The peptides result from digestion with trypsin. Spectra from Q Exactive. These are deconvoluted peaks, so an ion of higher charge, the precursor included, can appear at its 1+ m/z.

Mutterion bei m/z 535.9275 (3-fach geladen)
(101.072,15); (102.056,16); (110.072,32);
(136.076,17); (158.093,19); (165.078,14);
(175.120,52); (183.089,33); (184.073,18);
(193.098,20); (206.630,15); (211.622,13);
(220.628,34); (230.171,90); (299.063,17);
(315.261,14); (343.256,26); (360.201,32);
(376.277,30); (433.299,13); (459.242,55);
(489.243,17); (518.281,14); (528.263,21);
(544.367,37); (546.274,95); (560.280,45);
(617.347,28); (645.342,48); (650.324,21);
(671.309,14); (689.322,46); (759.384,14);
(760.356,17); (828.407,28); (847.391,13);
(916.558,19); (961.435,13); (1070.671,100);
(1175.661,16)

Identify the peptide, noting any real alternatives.
[+229.1629]-GGDSVNSAEAEGQR
Match confidence: very high
Not ruled out: n/a

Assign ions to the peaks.
- b4, 546.274
- whole tag, 230.171
- b3, 459.242
- y1, 175.120
- b5, 645.342
- y6, 689.322
- y5, 560.280
- y3, 360.201
- a5, 617.347
- b7-18, 828.407
- b4-18, 528.263
- y1-17, 158.093
- y4, 489.243
- y7, 760.356
- imm E, 102.056
- imm Q, 101.072
- y6-18, 671.309
- b6, 759.384
- a4, 518.281
- y8, 847.391
- y9, 961.435

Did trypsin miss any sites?
The peptide contains none.

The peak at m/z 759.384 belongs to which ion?
What appears at m/z 759.384 is b6, namely the first 6 residues (GGDSVN), charge 1+.

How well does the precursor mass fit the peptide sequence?
Theory gives m/z 535.9271; the error is then +0.8 ppm.